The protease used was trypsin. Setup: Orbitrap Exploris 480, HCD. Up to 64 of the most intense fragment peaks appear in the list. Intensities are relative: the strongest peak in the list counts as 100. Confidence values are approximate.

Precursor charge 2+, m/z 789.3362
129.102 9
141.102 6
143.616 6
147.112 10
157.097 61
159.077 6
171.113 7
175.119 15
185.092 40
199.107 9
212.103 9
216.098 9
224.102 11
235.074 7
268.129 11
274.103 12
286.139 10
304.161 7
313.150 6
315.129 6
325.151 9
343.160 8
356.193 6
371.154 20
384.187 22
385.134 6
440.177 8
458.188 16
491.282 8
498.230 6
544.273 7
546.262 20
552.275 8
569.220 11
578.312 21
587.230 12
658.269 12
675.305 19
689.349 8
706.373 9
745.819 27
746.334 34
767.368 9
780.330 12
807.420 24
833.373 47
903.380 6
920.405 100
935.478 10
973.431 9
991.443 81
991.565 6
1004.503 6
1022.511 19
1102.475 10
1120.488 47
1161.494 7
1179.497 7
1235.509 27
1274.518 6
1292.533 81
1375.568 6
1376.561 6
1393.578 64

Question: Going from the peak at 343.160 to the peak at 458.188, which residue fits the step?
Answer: A residue mass of 115.027, that of aspartate (D), matches the observed gap of 115.028.

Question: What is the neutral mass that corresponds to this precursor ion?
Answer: By the relation M = (m/z − 1.00728) × 2, M is 1576.658 Da.

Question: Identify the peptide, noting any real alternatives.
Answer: SPTGDEASSAENQER
Estimated confidence: 99%

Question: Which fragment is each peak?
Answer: a2 at 157.097, TG internal at 159.077, PT-CO internal at 171.113, y1 at 175.119, b2 at 185.092, PT internal at 199.107, b3-H2O at 268.129, TGD internal at 274.103, b3 at 286.139, y2 at 304.161, AEN internal at 315.129, b4-H2O at 325.151, b4 at 343.160, PTGD internal at 371.154, b5-H2O at 440.177, b5 at 458.188, y4 at 546.262, b6-H2O at 569.220, b6 at 587.230, b7 at 658.269, y5 at 675.305, y14^2 at 745.819, y6 at 746.334, precursor-H2O^2 at 780.330, y7 at 833.373, y8 at 920.405, y9-H2O at 973.431, y9 at 991.443, y10-H2O at 1102.475, y10 at 1120.488, y11 at 1235.509, b13 at 1274.518, y12 at 1292.533, y13-H2O at 1375.568, y13-NH3 at 1376.561, y13 at 1393.578
Apparently also in the isolation window: APNTPASGANGDGSM[Oxidation]SQTQSGSTVK (3+), giving y1 at 147.112, b4 at 384.187, y5 at 491.282, b6 at 552.275, y6 at 578.312, y7 at 706.373, b9 at 767.368, y8 at 807.420, y9 at 935.478, y10 at 1022.511